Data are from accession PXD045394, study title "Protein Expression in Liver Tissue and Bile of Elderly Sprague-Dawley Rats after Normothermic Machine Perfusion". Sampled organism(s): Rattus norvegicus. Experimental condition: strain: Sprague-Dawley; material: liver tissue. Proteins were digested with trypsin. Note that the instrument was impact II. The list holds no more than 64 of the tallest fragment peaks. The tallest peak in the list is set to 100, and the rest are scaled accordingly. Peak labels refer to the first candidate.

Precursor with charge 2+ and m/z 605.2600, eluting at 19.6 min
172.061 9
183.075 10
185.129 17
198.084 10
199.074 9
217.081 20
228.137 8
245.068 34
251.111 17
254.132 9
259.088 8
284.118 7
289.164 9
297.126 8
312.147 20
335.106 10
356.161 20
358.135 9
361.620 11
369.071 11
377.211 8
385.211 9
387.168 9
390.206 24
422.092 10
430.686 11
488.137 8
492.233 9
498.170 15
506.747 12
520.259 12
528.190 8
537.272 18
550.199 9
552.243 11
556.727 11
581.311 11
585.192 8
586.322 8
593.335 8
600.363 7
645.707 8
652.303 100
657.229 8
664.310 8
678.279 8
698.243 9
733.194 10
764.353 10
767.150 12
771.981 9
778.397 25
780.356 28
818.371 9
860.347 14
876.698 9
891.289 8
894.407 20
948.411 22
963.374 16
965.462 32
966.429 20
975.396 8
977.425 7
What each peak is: y2 at 289.164, y3 at 390.206, y4 at 537.272, y5 at 652.303, y6 at 780.356, y7 at 894.407, y8 at 965.462, y4-17 at 520.259, y8-17 at 948.411, a2 at 217.081, int. NQD at 358.135
Assignment: DEANQDFTNR
Chance of being right: 0.99
Modified residues: none
Monoisotopic mass: 1208.5058 Da
Bonds covered: 7 of 9
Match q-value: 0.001
Organism: Rattus norvegicus